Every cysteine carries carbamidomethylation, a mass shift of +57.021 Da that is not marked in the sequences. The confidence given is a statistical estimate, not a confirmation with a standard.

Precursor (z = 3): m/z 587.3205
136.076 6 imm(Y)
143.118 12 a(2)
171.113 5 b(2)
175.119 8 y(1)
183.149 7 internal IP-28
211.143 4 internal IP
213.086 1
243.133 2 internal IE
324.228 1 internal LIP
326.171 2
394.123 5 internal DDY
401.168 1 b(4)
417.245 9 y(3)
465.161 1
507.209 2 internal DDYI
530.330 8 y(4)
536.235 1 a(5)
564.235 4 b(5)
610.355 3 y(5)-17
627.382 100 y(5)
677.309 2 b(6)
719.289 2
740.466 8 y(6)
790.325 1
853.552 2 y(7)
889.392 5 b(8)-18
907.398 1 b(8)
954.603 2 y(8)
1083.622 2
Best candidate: AVDDYIETLIPLLER
How sure: 0.99
Modifications: none
Mass error: -0.4 ppm
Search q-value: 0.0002
Neutral mass: 1758.940 Da
Residues whose order the peaks leave open: A1-V2, L13-E14

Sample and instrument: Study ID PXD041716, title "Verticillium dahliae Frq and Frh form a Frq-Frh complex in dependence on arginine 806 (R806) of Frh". The sample is from Verticillium dahliae JR2. Mycelia grown 2 days in simulated xylem medium in light; GFP-trap pull-down; chloroform-methanol extraction; trypsin digestion with RapiGest; StageTip cleanup; LC-MS/MS on Q Exactive HF (HCD); MaxQuant/Perseus label-free analysis. Sample details: strain: JR2; material: mycelium; medium: simulated xylem medium; time: 2 days; extract: GFP pull-down eluate. Proteolysis was carried out with trypsin. Instrument of acquisition: Q Exactive HF. Processing: isotope clusters collapsed and converted to charge 1; other peaks left as measured.